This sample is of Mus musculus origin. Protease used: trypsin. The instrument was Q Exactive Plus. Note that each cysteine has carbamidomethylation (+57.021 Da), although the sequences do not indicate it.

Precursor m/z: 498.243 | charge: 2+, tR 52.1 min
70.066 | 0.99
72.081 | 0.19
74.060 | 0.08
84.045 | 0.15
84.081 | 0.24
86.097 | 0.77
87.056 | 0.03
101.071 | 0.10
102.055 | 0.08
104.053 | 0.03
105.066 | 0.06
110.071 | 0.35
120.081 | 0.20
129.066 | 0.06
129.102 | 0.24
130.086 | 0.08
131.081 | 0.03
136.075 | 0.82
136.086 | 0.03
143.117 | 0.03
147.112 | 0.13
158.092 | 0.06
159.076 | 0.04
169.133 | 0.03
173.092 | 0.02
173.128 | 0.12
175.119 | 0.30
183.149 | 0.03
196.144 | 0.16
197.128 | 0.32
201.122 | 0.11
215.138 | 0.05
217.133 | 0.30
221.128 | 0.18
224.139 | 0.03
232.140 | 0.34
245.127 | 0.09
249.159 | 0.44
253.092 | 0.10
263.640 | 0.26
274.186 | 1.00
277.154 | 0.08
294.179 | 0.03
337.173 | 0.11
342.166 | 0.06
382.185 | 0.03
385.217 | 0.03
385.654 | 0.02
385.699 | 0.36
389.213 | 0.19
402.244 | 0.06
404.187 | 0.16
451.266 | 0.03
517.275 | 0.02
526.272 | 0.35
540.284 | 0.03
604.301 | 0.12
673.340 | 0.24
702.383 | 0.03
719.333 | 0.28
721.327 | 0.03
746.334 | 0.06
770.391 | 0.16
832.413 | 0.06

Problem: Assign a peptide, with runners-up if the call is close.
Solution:
#1 YLDSIGN(+0.98)GR: 0.98

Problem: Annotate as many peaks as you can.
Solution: 175.119 = y1+, 232.140 = y2+, 404.187 = y4+, 517.275 = y5+, 604.301 = y6+, 719.333 = y7+, 832.413 = y8+, 277.154 = b2+, 158.092 = y1-NH3+, 746.334 = b7-H2O+, 249.159 = a2+, 86.097 = imm(L/I), 136.075 = imm(Y)

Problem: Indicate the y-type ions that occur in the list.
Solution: y1, y2, y4, y5, y6, y7 and y8.

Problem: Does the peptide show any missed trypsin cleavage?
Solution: Missed sites: 0.